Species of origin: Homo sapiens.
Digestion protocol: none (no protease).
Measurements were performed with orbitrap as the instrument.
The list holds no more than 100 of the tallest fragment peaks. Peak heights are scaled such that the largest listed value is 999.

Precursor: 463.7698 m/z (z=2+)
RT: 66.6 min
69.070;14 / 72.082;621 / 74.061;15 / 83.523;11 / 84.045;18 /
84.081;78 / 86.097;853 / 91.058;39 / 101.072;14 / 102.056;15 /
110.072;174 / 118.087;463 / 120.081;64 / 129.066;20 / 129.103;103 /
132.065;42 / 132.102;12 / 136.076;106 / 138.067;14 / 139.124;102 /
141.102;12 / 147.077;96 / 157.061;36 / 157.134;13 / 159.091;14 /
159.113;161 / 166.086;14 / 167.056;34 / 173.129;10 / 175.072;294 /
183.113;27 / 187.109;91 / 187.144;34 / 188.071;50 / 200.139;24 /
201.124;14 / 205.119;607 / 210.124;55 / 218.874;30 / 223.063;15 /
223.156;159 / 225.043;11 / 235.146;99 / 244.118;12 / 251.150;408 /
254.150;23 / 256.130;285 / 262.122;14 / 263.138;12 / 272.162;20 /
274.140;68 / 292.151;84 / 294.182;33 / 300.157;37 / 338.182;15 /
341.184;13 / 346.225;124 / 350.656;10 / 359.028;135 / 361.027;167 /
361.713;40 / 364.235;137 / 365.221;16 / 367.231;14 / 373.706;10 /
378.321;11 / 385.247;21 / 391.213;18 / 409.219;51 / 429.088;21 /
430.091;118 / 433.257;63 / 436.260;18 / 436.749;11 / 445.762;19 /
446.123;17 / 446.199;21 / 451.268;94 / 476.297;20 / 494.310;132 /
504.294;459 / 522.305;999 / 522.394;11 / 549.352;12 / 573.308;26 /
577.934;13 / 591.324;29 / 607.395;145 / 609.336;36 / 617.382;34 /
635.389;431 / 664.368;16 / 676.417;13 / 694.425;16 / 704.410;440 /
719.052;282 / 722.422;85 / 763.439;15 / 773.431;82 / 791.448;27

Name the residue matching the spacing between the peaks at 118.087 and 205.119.
Gap: 87.032 | Match: serine (S) | Residue mass: 87.032

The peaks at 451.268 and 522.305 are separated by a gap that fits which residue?
For a gap of 71.037, the match is alanine (A), with residue mass 71.037.

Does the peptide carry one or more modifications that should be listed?
No, none to report.

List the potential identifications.
HLLSAISSV
Probability: 99%
Competing matches: none found

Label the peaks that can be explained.
522.31 = b5, 86.10 = imm L/I, 72.08 = imm V, 205.12 = y2, 118.09 = y1, 504.29 = b5-H2O, 704.41 = b7-H2O, 635.39 = b6, 251.15 = b2, 175.07 = internal-SS, 110.07 = imm H, 223.16 = a2, 607.40 = a6, 364.24 = b3, 494.31 = a5, 346.23 = b3-H2O, 147.08 = internal-SS-CO, 451.27 = b4, 187.11 = y2-H2O, 722.42 = b7, 292.15 = y3, 274.14 = y3-H2O, 433.26 = b4-H2O, 361.71 = b7++, 157.06 = internal-SS-H2O, 617.38 = b6-H2O, 183.11 = internal-LS-H2O, 791.45 = b8-H2O, 254.15 = internal-LSA-H2O, 385.25 = internal-LLSA, 272.16 = internal-LSA, 694.43 = a7, 201.12 = internal-LS, 173.13 = internal-LS-CO

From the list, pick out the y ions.
y1, y2 and y3.

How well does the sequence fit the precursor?
Calculation gives m/z 463.7689, hence an error of +1.9 ppm.

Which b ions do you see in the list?
b2, b3, b4, b5, b6 and b7.

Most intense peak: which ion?
m/z 522.305 = b5; the first 5 residues (HLLSA), charge 1+.